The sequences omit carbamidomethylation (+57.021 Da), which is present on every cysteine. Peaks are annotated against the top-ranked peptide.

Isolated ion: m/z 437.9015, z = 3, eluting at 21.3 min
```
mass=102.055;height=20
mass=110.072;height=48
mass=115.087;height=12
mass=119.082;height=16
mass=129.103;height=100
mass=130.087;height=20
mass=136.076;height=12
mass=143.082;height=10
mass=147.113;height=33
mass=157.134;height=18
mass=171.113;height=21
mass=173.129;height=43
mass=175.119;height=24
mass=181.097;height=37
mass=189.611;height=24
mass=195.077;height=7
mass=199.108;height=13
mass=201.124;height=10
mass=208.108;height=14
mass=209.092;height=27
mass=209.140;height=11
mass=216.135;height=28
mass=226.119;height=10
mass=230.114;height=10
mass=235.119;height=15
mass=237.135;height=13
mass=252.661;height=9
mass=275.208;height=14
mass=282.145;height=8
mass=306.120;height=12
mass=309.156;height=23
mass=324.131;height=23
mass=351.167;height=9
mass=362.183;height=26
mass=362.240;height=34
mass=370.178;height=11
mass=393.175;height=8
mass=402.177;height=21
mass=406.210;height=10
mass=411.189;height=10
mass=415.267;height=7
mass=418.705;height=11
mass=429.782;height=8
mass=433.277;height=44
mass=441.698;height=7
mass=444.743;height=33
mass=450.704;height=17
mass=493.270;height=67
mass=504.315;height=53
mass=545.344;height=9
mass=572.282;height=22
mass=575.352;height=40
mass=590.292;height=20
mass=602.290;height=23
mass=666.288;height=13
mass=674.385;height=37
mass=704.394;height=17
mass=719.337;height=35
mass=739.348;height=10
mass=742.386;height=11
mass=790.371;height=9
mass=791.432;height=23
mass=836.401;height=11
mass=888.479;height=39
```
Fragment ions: 147.113 -> y1 +K, 275.208 -> y2 +K, 362.240 -> y3 +S, 433.277 -> y4 +A, 504.315 -> y5 +A, 252.661 -> y5++, 575.352 -> y6 +A, 704.394 -> y7 +E, 791.432 -> y8 +S, 888.479 -> y9 +P, 444.743 -> y9++, 493.270 -> y10++ +P, 226.119 -> b2 +QP, 129.103 -> y1-H2O, 130.087 -> y1-NH3, 415.267 -> y4-H2O, 208.108 -> b2-H2O, 209.092 -> b2-NH3, 309.156 -> b3-H2O, 406.210 -> b4-H2O, 590.292 -> b6-H2O, 719.337 -> b7-H2O, 790.371 -> b8-H2O, 115.087 -> int AA-CO, 143.082 -> int AA, 171.113 -> int PT-CO, 181.097 -> int PT-H2O, 199.108 -> int PT, 216.135 -> int SK, 230.114 -> int AAS, 282.145 -> int PPS, 411.189 -> int PPSE, 102.055 -> imm. E
Peptide: QPTPPSEAAASKK (99%)
Calculated mass: 1310.6830 Da
Matched intensity: 62%
Backbone bonds with an ion: 11 of 12
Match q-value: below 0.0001
Protein: Kinectin (KTN1, Q86UP2)
Location: 151-163
Measured neutral mass: 1310.683 Da

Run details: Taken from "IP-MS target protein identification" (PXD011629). Experimental condition: material: SDS-PAGE gel band of immunoprecipitate; treatment: immunoprecipitation with monoclonal antibody; extract: antibody pull-down, in-gel digest. The protease used was trypsin. Fragmented by HCD.